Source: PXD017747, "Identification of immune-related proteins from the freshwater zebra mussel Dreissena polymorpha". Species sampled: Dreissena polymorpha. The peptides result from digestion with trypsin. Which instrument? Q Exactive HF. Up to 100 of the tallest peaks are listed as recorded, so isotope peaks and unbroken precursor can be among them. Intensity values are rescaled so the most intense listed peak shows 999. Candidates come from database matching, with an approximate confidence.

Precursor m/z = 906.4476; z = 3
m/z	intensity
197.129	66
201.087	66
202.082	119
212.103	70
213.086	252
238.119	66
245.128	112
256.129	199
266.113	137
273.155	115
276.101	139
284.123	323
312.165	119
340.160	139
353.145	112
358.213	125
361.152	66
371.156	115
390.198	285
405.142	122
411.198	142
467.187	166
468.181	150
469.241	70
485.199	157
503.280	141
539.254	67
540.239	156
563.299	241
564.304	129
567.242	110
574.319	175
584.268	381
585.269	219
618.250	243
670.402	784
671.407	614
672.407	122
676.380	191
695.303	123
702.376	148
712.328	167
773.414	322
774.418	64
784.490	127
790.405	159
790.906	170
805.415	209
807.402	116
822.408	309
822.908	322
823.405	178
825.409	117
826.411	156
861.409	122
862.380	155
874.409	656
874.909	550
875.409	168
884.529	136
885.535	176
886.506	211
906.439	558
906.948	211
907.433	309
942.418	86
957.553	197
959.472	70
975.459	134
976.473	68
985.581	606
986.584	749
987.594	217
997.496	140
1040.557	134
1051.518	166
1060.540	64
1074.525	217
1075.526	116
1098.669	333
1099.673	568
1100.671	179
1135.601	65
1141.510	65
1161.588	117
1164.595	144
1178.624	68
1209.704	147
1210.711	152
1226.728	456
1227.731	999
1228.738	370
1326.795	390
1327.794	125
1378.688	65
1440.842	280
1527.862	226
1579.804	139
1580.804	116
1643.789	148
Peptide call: NVM[+15.9949]QEPFLVPGGGAAEM[+15.9949]ALAQALNEK
Match probability: 0.90
Modifications: oxidation on M3 and oxidation on M17 | Molecular formula: C117H189N31O39S2 | Calculated mass: 2716.3200 Da | Error: +0.3 ppm | Intensity explained: 21% | Backbone bonds with an ion: 11 of 25 | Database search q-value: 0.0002 | Stretches of unproven order: N1-M3, Q4-E5, P6-F7, P10-A18, N24-K26
What each peak is: 906.439 precursor 3+; 773.414 y7; 822.908 y17 2+ 13C; 822.408 y17 2+; 390.198 y3; 618.250 b5; 1074.525 b9; 886.506 y8; 823.405 y17 2+ 13C2; 574.319 y5; 790.906 y17-CH4SO 2+ 13C; 790.405 y17-CH4SO 2+; 862.380 b7; 1643.789 y17; 702.376 y6; 1164.595 b11-CH4SO; 503.280 y4; 1579.804 y17-CH4SO; 975.459 b8; 1075.526 b9 13C; 1580.804 y17-CH4SO 13C; 361.152 b3; 774.418 y7 13C
Another precursor seems to contribute: DPASNVQITTIPWIVR [z=2] - 213.086 b2; 284.123 b3; 371.156 b4; 485.199 b5; 584.268 b6; 670.402 y5; 712.328 b7; 825.409 b8; 884.529 y7; 985.581 y8; 1098.669 y9; 1226.728 y10